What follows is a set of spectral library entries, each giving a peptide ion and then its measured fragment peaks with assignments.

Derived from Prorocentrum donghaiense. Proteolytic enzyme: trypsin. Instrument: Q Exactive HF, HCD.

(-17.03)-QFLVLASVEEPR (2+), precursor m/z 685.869
```text
102.055 | 5% Imm-E
112.087 | 2% Imm-R-NH3
120.081 | 11% Imm-F
129.102 | 3%
130.085 | 3%
136.075 | 3%
147.113 | 3%
157.133 | 3%
158.092 | 3% y1-NH3
159.091 | 4%
159.113 | 3% internal SV-CO
175.119 | 17% y1
185.165 | 23% internal LV-CO
187.106 | 2% internal SV
201.123 | 4%
212.139 | 2%
213.160 | 10% internal LV
255.145 | 25% y2-NH3
272.171 | 89% y2
304.392 | 10%
344.196 | 20% a3
366.178 | 3%
372.190 | 100% b3
401.213 | 11% y3
427.216 | 4%
443.265 | 35% a4
471.259 | 62% b4
530.255 | 20% y4
584.340 | 14% b5
585.351 | 3%
629.325 | 20% y5
694.375 | 3%
716.356 | 61% y6
787.394 | 94% y7
882.469 | 5% y8-H2O
899.321 | 2%
900.286 | 4%
900.477 | 90% y8
900.679 | 3%
999.537 | 7% y9
```
Match confidence: 99%

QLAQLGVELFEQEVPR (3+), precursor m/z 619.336
```text
101.071 | 8% a1
102.055 | 25% Imm-E
120.081 | 100% Imm-F
129.102 | 11%
136.075 | 5%
175.119 | 24% y1
197.128 | 8% internal VP
200.103 | 10% internal AQ
214.154 | 6% a2
215.138 | 6%
233.165 | 7%
240.097 | 9% internal EQ-H2O
242.148 | 6% b2
249.123 | 8% internal FE-CO
255.144 | 14% y2-NH3
258.108 | 10% internal EQ
272.171 | 58% y2
277.117 | 12% internal FE
296.159 | 6% b3-NH3
304.160 | 6%
313.186 | 11% b3
369.139 | 5%
371.240 | 20% y3
424.217 | 8% b4-NH3
441.244 | 7% b4
500.281 | 19% y4
537.300 | 7% b5-NH3
554.327 | 5% b5
593.335 | 6% b6-H2O
594.325 | 8% b6-NH3
611.338 | 12%
628.339 | 33% y5
693.395 | 5% b7-NH3
710.414 | 7% b7
739.374 | 9% y6-H2O
757.382 | 32% y6
821.449 | 7% b8-H2O
839.457 | 15% b8
904.449 | 34% y7
1017.531 | 9% y8
```
Match confidence: 99%

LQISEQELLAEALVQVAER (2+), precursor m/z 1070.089
```text
129.102 | 11%
131.118 | 19%
136.076 | 5%
175.118 | 22% y1
201.123 | 6% internal IS
214.153 | 5% a2
217.080 | 5% internal SE
225.122 | 14% b2-NH3
242.149 | 100% b2
258.107 | 10% internal EQ
304.161 | 7% y2
304.379 | 5%
312.155 | 9% internal ISE-H2O
330.164 | 5% internal ISE
345.140 | 8% internal SEQ
355.233 | 14% b3
371.191 | 9% internal QEL
375.197 | 22% y3
458.225 | 8% internal QISE
474.182 | 7% internal SEQE
474.265 | 12% y4
484.277 | 5% internal QELL
569.255 | 8%
587.264 | 12%
602.323 | 25% y5
682.341 | 8% b6-NH3
700.352 | 11%
701.390 | 22% y6
814.477 | 17% y7
828.412 | 9% b7
829.402 | 5%
885.513 | 29% y8
941.494 | 8% b8
1014.555 | 36% y9
1085.591 | 68% y10
1198.676 | 50% y11
1311.761 | 23% y12
1440.804 | 16% y13
1568.861 | 13% y14
1784.949 | 12% y16
```
Match confidence: 99%

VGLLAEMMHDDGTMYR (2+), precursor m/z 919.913
```text
104.053 | 17% Imm-M
110.071 | 27% Imm-H
120.081 | 24%
129.102 | 25% a2
130.066 | 12%
136.075 | 32% Imm-Y
147.112 | 15%
157.096 | 15% b2
159.091 | 45%
171.112 | 13% internal GL
175.119 | 41% y1
185.128 | 17% internal LA
187.144 | 24%
199.180 | 12%
201.087 | 10% internal AE
201.123 | 11%
215.139 | 11%
225.159 | 22%
228.134 | 11%
270.180 | 100% b3
284.197 | 27% internal GLL
289.162 | 11%
314.173 | 14% internal LAE
338.182 | 10% y2
341.218 | 30%
355.228 | 17%
355.276 | 16%
383.264 | 10% b4
426.307 | 10% a5
454.302 | 12% b5
466.229 | 11%
627.291 | 70% y5
742.317 | 43% y6
857.341 | 41% y7
994.402 | 72% y8
1125.442 | 58% y9
1212.525 | 15% b11
1256.479 | 50% y10
1385.531 | 40% y11
1456.559 | 53% y12
```
Match confidence: 95%
Could also be: VGILAEMMHDDGTMYR, 5%

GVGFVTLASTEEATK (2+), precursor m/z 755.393
```text
110.072 | 9%
120.081 | 94% Imm-F
129.102 | 100% a2
130.086 | 14% y1-NH3
136.076 | 34%
147.112 | 14% y1
157.097 | 46% b2
169.097 | 9%
171.076 | 16%
175.119 | 15%
177.102 | 42% internal GF-CO
197.128 | 11% internal TL-H2O
201.123 | 10% internal VT
205.097 | 38% internal GF
214.118 | 63% b3
215.140 | 9% internal TL
242.113 | 15%
242.150 | 9%
247.112 | 11%
259.144 | 41%
284.124 | 11%
288.203 | 27%
304.387 | 29%
319.197 | 10% y3
333.193 | 52% a4
361.185 | 45% b4
387.198 | 10%
432.256 | 15%
448.241 | 11% y4
678.324 | 12% y6
700.413 | 12%
765.358 | 59% y7
771.441 | 11%
836.397 | 77% y8
900.483 | 13%
949.483 | 36% y9
968.520 | 13%
1050.532 | 95% y10
1063.544 | 13%
1149.592 | 37% y11
```
Match confidence: 99%

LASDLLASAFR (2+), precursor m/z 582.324
```text
110.071 | 5%
120.081 | 31% Imm-F
127.086 | 5%
129.102 | 9%
136.075 | 20%
147.113 | 10%
157.133 | 100% a2
175.118 | 33% y1
183.149 | 7%
185.128 | 72% b2
199.180 | 69% internal LL-CO
211.143 | 18%
227.174 | 25% internal LL
229.115 | 5% internal DL
244.165 | 30% a3
253.190 | 6%
272.159 | 7% b3
274.103 | 10% internal ASD
286.139 | 9%
304.389 | 7%
305.160 | 7% y2-NH3
316.149 | 22% internal SDL
341.180 | 6%
369.174 | 20% b4-H2O
387.185 | 24% b4
393.221 | 9% y3
454.306 | 37%
463.227 | 5% y4-NH3
472.275 | 8% a5
480.254 | 38% y4
500.267 | 5% b5
551.293 | 81% y5
664.371 | 67% y6
665.365 | 15%
777.454 | 23% y7
892.484 | 25% y8
936.553 | 18%
979.521 | 61% y9
980.512 | 26%
1050.558 | 23% y10
```
Match confidence: 99%